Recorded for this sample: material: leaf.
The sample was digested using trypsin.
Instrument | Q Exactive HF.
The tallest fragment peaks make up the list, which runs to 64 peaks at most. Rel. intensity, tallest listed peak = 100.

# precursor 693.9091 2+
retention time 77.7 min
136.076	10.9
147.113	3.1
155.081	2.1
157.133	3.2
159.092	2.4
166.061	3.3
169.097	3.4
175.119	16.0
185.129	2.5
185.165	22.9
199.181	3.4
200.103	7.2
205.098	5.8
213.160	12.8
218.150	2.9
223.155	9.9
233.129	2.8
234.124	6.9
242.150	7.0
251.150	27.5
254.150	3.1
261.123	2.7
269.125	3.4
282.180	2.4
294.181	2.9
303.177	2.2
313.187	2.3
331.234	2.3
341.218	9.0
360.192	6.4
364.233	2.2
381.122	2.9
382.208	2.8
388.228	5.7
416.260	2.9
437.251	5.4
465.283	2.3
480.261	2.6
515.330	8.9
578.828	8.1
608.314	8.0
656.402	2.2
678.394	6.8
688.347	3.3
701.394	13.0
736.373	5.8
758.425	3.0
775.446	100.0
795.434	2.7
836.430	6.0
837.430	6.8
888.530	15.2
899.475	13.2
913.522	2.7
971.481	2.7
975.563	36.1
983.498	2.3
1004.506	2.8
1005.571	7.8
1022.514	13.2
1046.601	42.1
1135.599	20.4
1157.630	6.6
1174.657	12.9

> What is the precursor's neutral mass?
Result 1385.804 Da; calc: (m/z − 1.00728) × 2.

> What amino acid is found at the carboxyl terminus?
R (arginine).

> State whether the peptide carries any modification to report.
None to report.

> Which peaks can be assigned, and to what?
[(136.076, "immonium Y"), (175.119, "y(1)"), (185.165, "a(2)"), (200.103, "int(QA)"), (213.160, "b(2)"), (233.129, "int(PY-CO)"), (242.150, "int(LQ)"), (261.123, "int(PY)"), (303.177, "y(2)"), (313.187, "int(LQA)"), (341.218, "b(3)"), (360.192, "int(PYV)"), (388.228, "y(6)++"), (416.260, "y(3)"), (515.330, "y(4)"), (578.828, "y(10)-H2O++"), (678.394, "y(5)"), (758.425, "y(6)-NH3"), (775.446, "y(6)"), (888.530, "y(7)"), (975.563, "y(8)"), (1046.601, "y(9)"), (1157.630, "y(10)-NH3"), (1174.657, "y(10)")]

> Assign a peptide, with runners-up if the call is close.
VLQASLPYVIQR
Certainty: very high, 99%
Other possibilities: n/a
Probable co-eluting peptide: LHIEELVDVYR, charge 2, m/z 693.37; its peaks: b(2) 251.150, b(3) 364.233, y(3) 437.251, y(8) 1022.514, y(9) 1135.599